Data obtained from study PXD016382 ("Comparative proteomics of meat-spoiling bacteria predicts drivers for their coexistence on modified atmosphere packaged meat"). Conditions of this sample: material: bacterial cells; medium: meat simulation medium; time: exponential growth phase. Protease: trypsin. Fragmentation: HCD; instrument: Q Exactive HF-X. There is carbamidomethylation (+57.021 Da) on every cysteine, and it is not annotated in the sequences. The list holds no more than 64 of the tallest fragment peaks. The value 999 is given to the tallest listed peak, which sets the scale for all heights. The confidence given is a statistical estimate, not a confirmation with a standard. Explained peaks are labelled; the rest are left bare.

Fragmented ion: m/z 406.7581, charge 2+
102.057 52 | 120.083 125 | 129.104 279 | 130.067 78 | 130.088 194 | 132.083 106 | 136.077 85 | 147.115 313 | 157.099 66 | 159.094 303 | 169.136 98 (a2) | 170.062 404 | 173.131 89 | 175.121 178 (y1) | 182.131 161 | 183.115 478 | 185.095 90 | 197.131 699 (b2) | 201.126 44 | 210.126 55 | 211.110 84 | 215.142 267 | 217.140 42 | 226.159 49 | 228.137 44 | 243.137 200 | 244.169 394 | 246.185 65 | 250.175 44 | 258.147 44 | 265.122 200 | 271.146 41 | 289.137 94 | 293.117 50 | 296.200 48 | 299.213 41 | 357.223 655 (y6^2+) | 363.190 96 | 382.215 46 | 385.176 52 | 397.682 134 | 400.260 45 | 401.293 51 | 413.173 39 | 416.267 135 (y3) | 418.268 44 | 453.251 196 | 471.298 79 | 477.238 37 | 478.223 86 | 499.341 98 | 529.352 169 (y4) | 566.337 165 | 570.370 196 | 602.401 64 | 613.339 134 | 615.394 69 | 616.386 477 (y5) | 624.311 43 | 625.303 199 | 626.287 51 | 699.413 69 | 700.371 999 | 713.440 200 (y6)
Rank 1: VPSIIQR (99%)
Modifications: none
Precursor mass error: +12.4 ppm
Explained intensity: 26%
Bond coverage: 5 of 6
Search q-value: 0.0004
From protein: Amidohydrolase (RAK27_04165, A0AAW9JYR7)
Neutral mass: 811.502 Da
Probable second peptide in the scan: LEVAGVPK (2+), giving y1 147.12, b2 243.14, y2 244.17, y4 400.26, y5 471.30, y6 570.37, y7 699.41